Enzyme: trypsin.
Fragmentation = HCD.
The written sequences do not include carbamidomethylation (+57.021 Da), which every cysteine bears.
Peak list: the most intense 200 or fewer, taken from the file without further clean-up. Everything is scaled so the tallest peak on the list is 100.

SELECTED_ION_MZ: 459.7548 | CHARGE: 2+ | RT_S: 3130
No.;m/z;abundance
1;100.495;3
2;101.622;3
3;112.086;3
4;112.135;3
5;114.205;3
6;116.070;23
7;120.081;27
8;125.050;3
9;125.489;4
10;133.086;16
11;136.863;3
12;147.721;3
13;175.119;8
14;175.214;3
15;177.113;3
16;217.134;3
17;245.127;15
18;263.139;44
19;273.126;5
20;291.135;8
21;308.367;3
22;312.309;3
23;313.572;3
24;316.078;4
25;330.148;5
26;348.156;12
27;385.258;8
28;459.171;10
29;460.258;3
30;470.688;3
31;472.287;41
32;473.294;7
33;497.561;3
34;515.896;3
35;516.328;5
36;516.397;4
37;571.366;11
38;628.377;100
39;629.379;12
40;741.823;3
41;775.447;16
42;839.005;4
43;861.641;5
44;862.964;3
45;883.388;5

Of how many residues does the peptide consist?
It contains 8 residues.

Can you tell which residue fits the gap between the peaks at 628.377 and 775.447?
The spacing of 147.070 matches phenylalanine (F), whose residue mass is 147.068.

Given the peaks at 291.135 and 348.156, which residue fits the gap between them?
Observed 57.021, residue mass 57.021, matched to glycine (G).

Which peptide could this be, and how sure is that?
[+42.0106]-TFGVSPLR (prob. 0.99)

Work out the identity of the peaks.
ion	m/z
y1+	175.12
y3+	385.26
y4+	472.29
y5+	571.37
y6+	628.38
y7+	775.45
b2+	291.14
b3+	348.16
b2-H2O+	273.13
b3-H2O+	330.15
a1+	116.07
a2+	263.14
immonium R-NH3	112.09
immonium F	120.08
y4+ isotope	473.29
y6+ isotope	629.38